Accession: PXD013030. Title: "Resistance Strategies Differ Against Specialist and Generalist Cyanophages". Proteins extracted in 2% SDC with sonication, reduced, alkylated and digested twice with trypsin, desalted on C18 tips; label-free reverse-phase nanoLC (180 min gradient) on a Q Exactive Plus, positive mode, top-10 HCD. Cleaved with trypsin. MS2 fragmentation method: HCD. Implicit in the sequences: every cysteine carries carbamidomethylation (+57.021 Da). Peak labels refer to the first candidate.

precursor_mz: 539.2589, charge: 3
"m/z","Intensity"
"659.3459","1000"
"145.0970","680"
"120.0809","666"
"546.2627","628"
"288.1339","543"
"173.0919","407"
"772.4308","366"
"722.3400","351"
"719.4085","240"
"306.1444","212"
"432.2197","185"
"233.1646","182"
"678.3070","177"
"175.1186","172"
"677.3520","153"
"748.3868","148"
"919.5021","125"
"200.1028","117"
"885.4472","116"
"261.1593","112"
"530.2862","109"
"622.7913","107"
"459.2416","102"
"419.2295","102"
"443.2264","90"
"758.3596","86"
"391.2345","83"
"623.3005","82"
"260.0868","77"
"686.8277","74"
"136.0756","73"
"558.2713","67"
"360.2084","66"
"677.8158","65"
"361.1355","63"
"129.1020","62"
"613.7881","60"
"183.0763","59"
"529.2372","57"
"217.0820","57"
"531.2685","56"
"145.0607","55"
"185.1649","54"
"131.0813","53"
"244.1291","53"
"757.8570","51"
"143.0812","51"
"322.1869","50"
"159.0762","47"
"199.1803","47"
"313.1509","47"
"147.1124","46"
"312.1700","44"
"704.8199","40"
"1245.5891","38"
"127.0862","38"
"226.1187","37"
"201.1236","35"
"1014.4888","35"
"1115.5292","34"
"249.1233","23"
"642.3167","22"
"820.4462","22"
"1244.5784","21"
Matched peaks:
175.1186 → y1 +R
322.1869 → y2 +F
459.2416 → y3 +H
530.2862 → y4 +A
677.3520 → y5 +F
748.3868 → y6 +A
885.4472 → y7 +H
443.2264 → y7++
1014.4888 → y8 +E
1115.5292 → y9 +T
558.2713 → y9++
1244.5784 → y10 +E
622.7913 → y10++
686.8277 → y11++ +Q
722.3400 → y12++ +A
757.8570 → y13++ +A
173.0919 → b2 +TA
244.1291 → b3 +A
613.7881 → y10-H2O++
677.8158 → y11-H2O++
678.3070 → y11-NH3++
226.1187 → b3-H2O
145.0970 → a2
143.0812 → AA internal
200.1028 → AQ internal
120.0809 → F immonium
758.3596 → y13++ M+1
Match: TAAQETEHAFAHFR, confident
Modified residues: none | Elemental formula: C71H102N22O22 | Matched intensity: 45% | Bonds covered: 13 of 13 | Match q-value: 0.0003 | Residues the ladder does not order: none